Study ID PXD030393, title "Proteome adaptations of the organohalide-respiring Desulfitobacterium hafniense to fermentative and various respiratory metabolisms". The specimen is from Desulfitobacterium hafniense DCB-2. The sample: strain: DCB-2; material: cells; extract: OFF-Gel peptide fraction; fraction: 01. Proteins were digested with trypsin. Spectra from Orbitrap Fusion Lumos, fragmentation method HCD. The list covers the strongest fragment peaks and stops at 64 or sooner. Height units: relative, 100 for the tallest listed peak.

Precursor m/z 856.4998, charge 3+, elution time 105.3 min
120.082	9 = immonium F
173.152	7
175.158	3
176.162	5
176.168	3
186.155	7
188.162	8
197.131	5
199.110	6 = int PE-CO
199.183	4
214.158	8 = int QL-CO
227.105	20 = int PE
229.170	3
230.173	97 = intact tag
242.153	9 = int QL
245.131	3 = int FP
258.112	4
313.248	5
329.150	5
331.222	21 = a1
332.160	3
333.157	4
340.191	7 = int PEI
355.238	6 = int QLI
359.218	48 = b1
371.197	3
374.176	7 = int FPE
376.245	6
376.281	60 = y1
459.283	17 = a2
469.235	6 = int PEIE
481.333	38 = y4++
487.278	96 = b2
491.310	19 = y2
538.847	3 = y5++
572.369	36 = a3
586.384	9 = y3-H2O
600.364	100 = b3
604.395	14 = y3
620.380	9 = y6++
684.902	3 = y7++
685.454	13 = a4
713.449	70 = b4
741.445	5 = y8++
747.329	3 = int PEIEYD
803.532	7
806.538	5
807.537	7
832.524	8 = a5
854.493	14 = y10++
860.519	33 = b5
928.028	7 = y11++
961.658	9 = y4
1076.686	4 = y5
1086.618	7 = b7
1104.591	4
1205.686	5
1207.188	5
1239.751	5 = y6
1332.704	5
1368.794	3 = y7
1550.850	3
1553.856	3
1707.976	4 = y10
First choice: [TMT6plex]-EQLIFPEIEYDK[TMT6plex]IDK[TMT6plex] 0.99
Formula: C111[13C]12H194N21[15N]3O34 | Error: +10.6 ppm | Explained intensity: 88% | Bonds covered: 13 of 14 | Organism: Desulfitobacterium hafniense | Neutral mass: 2566.478 Da